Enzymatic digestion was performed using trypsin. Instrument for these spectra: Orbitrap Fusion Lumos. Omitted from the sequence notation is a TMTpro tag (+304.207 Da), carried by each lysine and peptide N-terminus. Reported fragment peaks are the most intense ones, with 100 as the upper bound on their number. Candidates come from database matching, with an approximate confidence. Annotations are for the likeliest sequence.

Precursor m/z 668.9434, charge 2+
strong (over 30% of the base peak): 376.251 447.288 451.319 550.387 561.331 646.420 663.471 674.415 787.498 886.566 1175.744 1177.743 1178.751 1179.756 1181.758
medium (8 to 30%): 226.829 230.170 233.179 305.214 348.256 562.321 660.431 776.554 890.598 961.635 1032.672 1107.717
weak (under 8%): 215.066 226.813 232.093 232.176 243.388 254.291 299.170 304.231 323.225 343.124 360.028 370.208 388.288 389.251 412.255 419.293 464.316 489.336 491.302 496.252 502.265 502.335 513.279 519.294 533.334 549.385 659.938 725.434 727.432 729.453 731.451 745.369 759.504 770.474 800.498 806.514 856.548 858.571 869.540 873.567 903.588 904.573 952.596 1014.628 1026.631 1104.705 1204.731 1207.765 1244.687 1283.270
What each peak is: {"451.319": "y1+ +K", "550.387": "y2+ +V", "663.471": "y3+ +I", "776.554": "y4+ +I", "890.598": "y5+ +N", "961.635": "y6+ +A", "376.251": "b1+ +A", "447.288": "b2+ +A", "561.331": "b3+ +N", "674.415": "b4+ +I", "787.498": "b5+ +I", "886.566": "b6+ +V", "873.567": "y5-NH3+", "770.474": "b5-NH3+", "869.540": "b6-NH3+", "348.256": "a1+", "419.293": "a2+", "533.334": "a3+", "646.420": "a4+", "759.504": "a5+", "858.571": "a6+", "659.938": "precursor-H2O++", "660.431": "precursor-NH3++", "299.170": "int(ANI)", "412.255": "int(ANII)", "305.214": "tag ion"}
Sequence: AANIIVK
Confidence: confident, 99%
Alternatives: none found
Modifications: only the fixed ones
Calculated monoisotopic mass: 1335.8735 Da
Precursor mass error: -0.9 ppm
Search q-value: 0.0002
Order not fixed by the main ion series: none